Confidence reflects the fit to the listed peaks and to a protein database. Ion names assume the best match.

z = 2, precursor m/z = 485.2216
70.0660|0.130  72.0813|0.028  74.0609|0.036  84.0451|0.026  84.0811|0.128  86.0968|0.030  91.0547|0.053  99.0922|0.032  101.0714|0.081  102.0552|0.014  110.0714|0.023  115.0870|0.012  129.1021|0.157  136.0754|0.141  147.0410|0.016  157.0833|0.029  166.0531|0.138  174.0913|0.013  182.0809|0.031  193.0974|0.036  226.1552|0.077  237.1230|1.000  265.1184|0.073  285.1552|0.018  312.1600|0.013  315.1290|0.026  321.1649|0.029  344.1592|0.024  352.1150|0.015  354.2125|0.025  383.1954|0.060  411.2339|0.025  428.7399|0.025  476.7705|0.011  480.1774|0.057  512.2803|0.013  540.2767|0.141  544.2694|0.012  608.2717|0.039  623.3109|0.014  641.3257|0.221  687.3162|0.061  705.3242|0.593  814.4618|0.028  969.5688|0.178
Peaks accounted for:
166.0531,y1 +M[Oxidation]
352.1150,y3 +GE
480.1774,y5 +GA
608.2717,y6 +K
705.3242,y7 +P
265.1184,b2 +TY
544.2694,y6-CH4SO
641.3257,y7-CH4SO
687.3162,y7-H2O
344.1592,b3-H2O
74.0609,a1
237.1230,a2
226.1552,int PK
315.1290,int GAGE
354.2125,int PKGA
411.2339,int PKGAG
540.2767,int PKGAGE
70.0660,imm(P)
84.0451,imm(E-H2O)
84.0811,imm(K-NH3)
102.0552,imm(E)
136.0754,imm(Y)
Top candidate: TYPKGAGEM[Oxidation] (0.99)
PTMs: oxidation on M9
Chemical formula: C41H64N10O15S
Error: +1.4 ppm
Bonds covered: 5 of 8
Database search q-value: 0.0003
Source protein: Anaphase-promoting complex subunit 16 (ANAPC16, Q96DE5)
Residues: 37-45
Order taken from the database: T1-Y2, G5-A6, G7-E8

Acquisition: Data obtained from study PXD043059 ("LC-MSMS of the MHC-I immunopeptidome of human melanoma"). Taxon: Homo sapiens. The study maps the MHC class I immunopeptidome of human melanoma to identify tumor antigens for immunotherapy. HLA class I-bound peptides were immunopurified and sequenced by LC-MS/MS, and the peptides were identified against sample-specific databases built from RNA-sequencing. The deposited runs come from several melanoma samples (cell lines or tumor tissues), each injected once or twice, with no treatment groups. Experimental condition: extract: MHC class I immunoprecipitated peptides. Keep in mind that nobody digested this sample with a protease before measuring it. Spectrometer: orbitrap.